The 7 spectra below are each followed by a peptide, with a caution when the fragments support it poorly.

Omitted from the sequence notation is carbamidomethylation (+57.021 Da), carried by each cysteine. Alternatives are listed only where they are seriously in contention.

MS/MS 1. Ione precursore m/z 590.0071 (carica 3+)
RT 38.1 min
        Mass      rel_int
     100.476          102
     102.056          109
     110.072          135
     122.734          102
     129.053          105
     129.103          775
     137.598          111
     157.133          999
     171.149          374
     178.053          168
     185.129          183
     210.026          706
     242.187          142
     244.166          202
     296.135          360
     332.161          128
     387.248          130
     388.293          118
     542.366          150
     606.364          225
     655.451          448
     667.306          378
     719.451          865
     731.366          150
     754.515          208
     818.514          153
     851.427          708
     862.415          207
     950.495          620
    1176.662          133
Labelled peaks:
y5	606.364
y6 +I	719.451
y7 +V	818.514
b9	950.495
y1-H2O	129.103
y2-H2O	242.187
imm E	102.056
Candidate sequences:
1. TFASGKTEKVIFQALK (60%)
2. other (40%)

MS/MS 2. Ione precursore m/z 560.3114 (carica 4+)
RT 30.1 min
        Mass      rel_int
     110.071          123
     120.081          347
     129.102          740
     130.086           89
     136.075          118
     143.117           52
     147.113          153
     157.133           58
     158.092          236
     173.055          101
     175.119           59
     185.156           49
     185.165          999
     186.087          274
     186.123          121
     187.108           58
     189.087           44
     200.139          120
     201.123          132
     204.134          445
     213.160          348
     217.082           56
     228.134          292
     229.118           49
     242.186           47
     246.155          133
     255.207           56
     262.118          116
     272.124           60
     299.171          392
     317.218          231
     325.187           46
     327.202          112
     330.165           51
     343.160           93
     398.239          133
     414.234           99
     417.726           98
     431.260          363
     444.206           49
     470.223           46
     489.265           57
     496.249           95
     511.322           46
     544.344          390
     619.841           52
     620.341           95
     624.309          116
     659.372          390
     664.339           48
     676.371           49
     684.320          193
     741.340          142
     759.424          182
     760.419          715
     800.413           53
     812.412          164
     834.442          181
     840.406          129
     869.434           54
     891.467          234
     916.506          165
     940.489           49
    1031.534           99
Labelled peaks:
y1 +K	147.113
y2 +G	204.134
y3 +L	317.218
y4 +N	431.260
y5 +I	544.344
y6 +D	659.372
y7 +T	760.419
y9 +GV	916.506
y10 +D	1031.534
y15++	800.413
b2 +VL	213.160
b3 +N	327.202
b4 +A	398.239
b5 +L	511.322
y1-H2O	129.102
y1-NH3	130.086
y2-H2O	186.123
y2-NH3	187.108
y4-NH3	414.234
a2	185.165
internal NA-CO	158.092
internal DG	173.055
internal NA	186.087
internal TD-CO	189.087
internal LN-CO	200.139
internal VT	201.123
internal TD	217.082
internal LN	228.134
internal DI	229.118
internal LK	242.186
internal VDG	272.124
internal LNA	299.171
internal TDI	330.165
internal DIN	343.160
internal TDIN	444.206
internal PEKD	470.223
internal PEKDVD	684.320
Candidate sequences:
1. VLNALKPEKDVDGVTDINLGK (99%)
Formula: C98H168N26O33; Error: -4.6 ppm; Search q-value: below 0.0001; Source protein: Monofunctional C1-tetrahydrofolate synthase, mitochondrial (Mthfd1l, Q3V3R1); Organism: Mus musculus; Order not shown by the fragments: V1-L2, P7-V11, G13-V14

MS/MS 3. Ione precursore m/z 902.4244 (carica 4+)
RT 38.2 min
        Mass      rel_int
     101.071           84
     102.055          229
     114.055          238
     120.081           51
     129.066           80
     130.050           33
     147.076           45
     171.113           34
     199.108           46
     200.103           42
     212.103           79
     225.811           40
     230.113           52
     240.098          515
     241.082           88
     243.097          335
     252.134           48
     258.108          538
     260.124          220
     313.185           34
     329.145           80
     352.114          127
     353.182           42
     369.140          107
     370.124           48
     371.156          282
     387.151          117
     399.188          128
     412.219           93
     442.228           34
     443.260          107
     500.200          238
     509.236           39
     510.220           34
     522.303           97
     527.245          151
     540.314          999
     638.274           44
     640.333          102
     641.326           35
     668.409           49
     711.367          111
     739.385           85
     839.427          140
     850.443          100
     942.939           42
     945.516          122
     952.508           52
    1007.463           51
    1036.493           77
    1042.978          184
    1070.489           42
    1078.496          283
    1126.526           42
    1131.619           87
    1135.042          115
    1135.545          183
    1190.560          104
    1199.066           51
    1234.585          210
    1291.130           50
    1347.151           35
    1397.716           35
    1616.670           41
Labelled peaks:
y4	443.260
y5 +P	540.314
y6 +K	668.409
y8 +NY	945.516
y10 +SV	1131.619
y12 +EH	1397.716
y16++	942.939
y17++ +E	1007.463
y18++ +A	1042.978
y19++ +A	1078.496
y20++ +I	1135.042
y21++ +Q	1199.066
y22++ +A	1234.585
y23++ +L	1291.130
y28+++	1036.493
b1 +(ac)-A	114.055
b2 +E	243.097
b3 +Q	371.156
b4 +E	500.200
y20-NH3++	1126.526
y21-NH3++	1190.560
internal PT-CO	171.113
internal PT	199.108
internal AQ	200.103
internal EQ-CO	230.113
internal EQ-H2O	240.098
internal EQ	258.108
internal QLA	313.185
internal AEQ	329.145
internal EQE-H2O	369.140
internal EQE	387.151
internal EPTA	399.188
internal AEQL	442.228
internal PTAEQ	527.245
internal PTAEQL	640.333
imm Q	101.071
imm E	102.055
y20++ iso1	1135.545
Candidate sequences:
1. (ac)-AEQEPTAEQLAQIAAENEEDEHSVNYKPPAQK (99%)
Formula: C153H236N42O59; Error: -2.0 ppm; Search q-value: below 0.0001; Source protein: Rho GDP-dissociation inhibitor 1 (Arhgdia, Q99PT1); Organism: Mus musculus; Order not shown by the fragments: P5-Q9, N17-D20, E21-H22, S23-V24, N25-Y26, P29-K32

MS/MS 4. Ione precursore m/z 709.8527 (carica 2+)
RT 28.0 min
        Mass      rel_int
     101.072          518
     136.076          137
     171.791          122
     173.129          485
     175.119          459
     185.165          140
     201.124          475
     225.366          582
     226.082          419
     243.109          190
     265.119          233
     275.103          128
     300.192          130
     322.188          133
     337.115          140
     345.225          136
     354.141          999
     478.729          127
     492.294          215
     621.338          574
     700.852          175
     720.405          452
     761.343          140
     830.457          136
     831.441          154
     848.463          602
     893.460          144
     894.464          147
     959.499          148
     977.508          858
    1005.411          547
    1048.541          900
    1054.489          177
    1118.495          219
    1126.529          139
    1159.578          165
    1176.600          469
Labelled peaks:
y1 +R	175.119
y2 +F	322.188
y4 +AV	492.294
y5 +E	621.338
y6 +V	720.405
y7 +Q	848.463
y8 +E	977.508
y9 +A	1048.541
y10 +Q	1176.600
b2 +QN	243.109
y7-H2O	830.457
y7-NH3	831.441
y8-H2O	959.499
y10-NH3	1159.578
b2-NH3	226.082
b3-NH3	354.141
a1	101.072
precursor-H2O++	700.852
Candidate sequences:
1. QNQAEQVEAVFR (99%)
Formula: C60H95N19O21; Error: -2.9 ppm; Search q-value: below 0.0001; Source protein: Large ribosomal subunit protein mL65 (Mrps30, Q9D0G0); Organism: Mus musculus; Order not shown by the fragments: Q1-N2, A9-V10

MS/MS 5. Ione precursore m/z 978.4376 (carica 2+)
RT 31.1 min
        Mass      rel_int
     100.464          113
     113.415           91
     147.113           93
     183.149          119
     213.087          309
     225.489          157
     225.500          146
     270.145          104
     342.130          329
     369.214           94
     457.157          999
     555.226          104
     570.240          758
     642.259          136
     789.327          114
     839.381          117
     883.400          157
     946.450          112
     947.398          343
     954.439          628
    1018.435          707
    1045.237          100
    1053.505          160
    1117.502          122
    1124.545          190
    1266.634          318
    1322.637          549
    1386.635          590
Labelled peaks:
y1 +K	147.113
y4 +CTM(ox)	555.226
y5 +S	642.259
y6 +F	789.327
y8 +GT	947.398
y9 +A	1018.435
y10 +V	1117.502
y13 +PTA	1386.635
b5	570.240
b8 +PTA	839.381
y8-CH4SO	883.400
y9-CH4SO	954.439
y10-CH4SO	1053.505
y11-CH4SO	1124.545
y13-CH4SO	1322.637
a2	183.149
internal PD	213.087
internal PTA	270.145
internal PDE	342.130
internal PTAV	369.214
internal PDED	457.157
Candidate sequences:
1. LPDEDPTAVAGTFSCTM(ox)K (90%)
Formula: C82H130N20O31S2; Error: -2.3 ppm; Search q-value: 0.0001; Source protein: Coatomer subunit gamma-2 (Copg2, Q9QXK3); Organism: Mus musculus; Order not shown by the fragments: L1-D5, P6-A8, G11-T12, C15-M17

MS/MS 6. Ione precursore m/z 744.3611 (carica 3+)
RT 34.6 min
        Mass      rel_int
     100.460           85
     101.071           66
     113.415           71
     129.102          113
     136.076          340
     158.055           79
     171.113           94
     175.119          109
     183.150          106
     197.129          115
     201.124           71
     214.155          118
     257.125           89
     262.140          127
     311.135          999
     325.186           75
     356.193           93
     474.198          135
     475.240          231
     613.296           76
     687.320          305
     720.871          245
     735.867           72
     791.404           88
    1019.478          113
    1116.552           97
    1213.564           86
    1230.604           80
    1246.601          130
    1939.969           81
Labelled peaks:
y1 +R	175.119
y3 +HY	475.240
y5 +PD	687.320
y9	1116.552
y10 +N	1230.604
y12++ +PI	720.871
b3 +(pyro)-QAQ	311.135
b4 +Y	474.198
y10-NH3	1213.564
internal LG	171.113
internal PIN	325.186
imm Q	101.071
imm Y	136.076
Candidate sequences:
1. (pyro)-QAQYLGM(ox)PINGPFKPDHYR (90%)
Formula: C102H147N27O28S; Error: -0.7 ppm; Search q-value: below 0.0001; Order not shown by the fragments: Q1-Q3, L5-M7, P8-I9, G11-K14, P15-D16, H17-Y18

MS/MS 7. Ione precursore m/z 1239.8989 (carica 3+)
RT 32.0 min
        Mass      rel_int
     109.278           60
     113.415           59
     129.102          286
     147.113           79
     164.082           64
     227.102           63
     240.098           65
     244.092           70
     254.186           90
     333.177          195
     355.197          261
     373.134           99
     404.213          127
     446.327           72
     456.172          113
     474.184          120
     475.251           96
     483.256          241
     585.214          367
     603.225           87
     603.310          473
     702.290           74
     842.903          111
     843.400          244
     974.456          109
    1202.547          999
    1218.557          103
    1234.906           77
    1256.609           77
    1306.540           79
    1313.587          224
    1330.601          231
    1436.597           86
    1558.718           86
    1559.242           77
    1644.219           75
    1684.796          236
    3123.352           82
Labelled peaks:
y1 +K	147.113
y3 +GE	333.177
y4 +A	404.213
y5 +A	475.251
y7 +GA	603.310
y11	974.456
y13 +PM	1202.547
y14 +Q	1330.601
y17 +PEK	1684.796
y17++	842.903
b3 +(ac)-SQD	373.134
b4 +T	474.184
b5 +E	603.225
b6 +V	702.290
b11	1306.540
y1-H2O	129.102
y14-NH3	1313.587
b2-H2O	240.098
b4-H2O	456.172
b5-H2O	585.214
precursor-CH4SO+++	1218.557
internal EP	227.102
internal QD	244.092
internal PEK	355.197
internal PEKQ	483.256
Candidate sequences:
1. (ac)-SQDTEVDM(ox)KDVELNELEPEKQPMNAADGAAAGEK (90%)
Formula: C152H245N41O63S2; Error: +2.1 ppm; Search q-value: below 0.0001; Source protein: Amino acid transporter heavy chain SLC3A2 (Slc3a2, P10852); Organism: Mus musculus; Order not shown by the fragments: S1-D3, D7-V11, E12-E17, P18-K20, P22-M23, N24-D27, G28-A29, G32-E33

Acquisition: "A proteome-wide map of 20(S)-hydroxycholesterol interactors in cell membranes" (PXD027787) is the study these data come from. Species sampled: Mus musculus. Biotinylated probe pulldowns from NIH3T3 cell lysates; on-bead reduction, alkylation and trypsin digestion; C18 stage-tip desalting; TMT6/TMT10 labelling or label-free; Orbitrap Eclipse with real-time search and Q Exactive HF. Conditions of this sample: strain: NIH3T3; material: cell lysate; extract: biotinylated 20(S)-hydroxycholesterol probe pulldown. The digesting enzyme was trypsin. The fragments were produced by HCD.